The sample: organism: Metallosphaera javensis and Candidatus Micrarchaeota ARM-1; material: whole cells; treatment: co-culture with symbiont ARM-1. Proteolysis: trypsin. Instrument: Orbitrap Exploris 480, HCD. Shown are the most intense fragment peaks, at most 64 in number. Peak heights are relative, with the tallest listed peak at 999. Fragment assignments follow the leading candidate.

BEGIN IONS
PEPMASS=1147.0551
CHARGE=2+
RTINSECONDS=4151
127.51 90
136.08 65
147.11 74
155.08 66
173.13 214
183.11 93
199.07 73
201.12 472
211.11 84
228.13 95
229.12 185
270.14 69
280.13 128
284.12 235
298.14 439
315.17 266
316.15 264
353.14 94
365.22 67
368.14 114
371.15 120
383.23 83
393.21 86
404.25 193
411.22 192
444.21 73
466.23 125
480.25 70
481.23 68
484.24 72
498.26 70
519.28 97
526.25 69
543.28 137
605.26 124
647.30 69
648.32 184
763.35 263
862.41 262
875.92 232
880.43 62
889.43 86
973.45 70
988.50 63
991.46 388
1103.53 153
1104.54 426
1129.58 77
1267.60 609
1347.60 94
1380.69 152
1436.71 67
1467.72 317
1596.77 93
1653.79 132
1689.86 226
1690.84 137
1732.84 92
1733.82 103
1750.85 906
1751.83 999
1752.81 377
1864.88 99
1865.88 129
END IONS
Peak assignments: immonium Y at 136.08, y1 at 147.11, internal-PG at 155.08, a2 at 201.12, b2-H2O at 211.11, internal-LN at 228.13, b2 at 229.12, internal-PGE at 284.12, b3-H2O at 298.14, internal-SLN at 315.17, b3 at 316.15, internal-PGES at 371.15, y4 at 404.25, b4-H2O at 411.22, internal-PGESI at 484.24, y5 at 519.28, b5-NH3 at 526.25, b5 at 543.28, internal-PGESIY at 647.30, y6 at 648.32, y7 at 763.35, y8 at 862.41, y16^2 at 875.92, y9-H2O at 973.45, y9 at 991.46, y10 at 1104.54, y11 at 1267.60, y12 at 1380.69, y13 at 1467.72, y14 at 1596.77, y15 at 1653.79, y16-H2O at 1732.84, y16-NH3 at 1733.82, y16 at 1750.85, y17 at 1864.88, y17 13C at 1865.88
Proposed sequence: EVSLNPGESIYLEVDEDGSLK (99%)
PTMs: none | Molecular formula: C99H157N23O39 | Explained intensity: 66% | Cleavages seen: 17 of 20 | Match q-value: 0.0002 | Residues the ladder does not order: E1-V2, G18-L20